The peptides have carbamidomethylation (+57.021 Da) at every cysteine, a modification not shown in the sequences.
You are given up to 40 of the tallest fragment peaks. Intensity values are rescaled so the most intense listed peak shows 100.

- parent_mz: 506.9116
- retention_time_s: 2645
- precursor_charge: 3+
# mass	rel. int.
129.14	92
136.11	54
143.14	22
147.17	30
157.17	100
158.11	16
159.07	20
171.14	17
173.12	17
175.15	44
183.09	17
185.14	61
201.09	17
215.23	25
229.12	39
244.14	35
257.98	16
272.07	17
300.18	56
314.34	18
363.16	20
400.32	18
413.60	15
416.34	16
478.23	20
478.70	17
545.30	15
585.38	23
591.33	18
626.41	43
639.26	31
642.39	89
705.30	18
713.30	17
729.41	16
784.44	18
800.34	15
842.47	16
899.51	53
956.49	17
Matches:
1) AGLSAYNHNLDTSR 99%
Elemental formula: C63H99N21O23
Monoisotopic mass: 1517.7223 Da
Precursor error: -6.1 ppm
Share of listed intensity explained: 40%
Bonds covered: 10 of 13
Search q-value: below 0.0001
Protein match: biotin synthase (AB1Y20_019768, A0AB34JWV1)
Protein positions: 167-180
Species: Prymnesium parvum
Order not fixed by the main ion series: A1-G2, S4-A5, T12-S13
What each peak is: y1+ 175.15, y3+ 363.16, y4+ 478.23, y5+ 591.33, y6+ 705.30, y7+ 842.47, y8+ 956.49, y8++ 478.70, y11++ 639.26, b2+ 129.14, b5+ 400.32, y1-H2O+ 157.17, b6-H2O+ 545.30, Imm-Y 136.11

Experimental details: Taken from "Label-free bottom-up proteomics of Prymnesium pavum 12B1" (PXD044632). The sample under study is from Prymnesium parvum. Experimental condition: strain: 12B1; material: lyophilized cell pellet; extract: tryptic peptides (urea/SDS lysate). The peptides result from digestion with trypsin. MS/MS on Orbitrap Fusion, fragmentation by HCD. The fragment scans are low resolution (about ±0.5 m/z).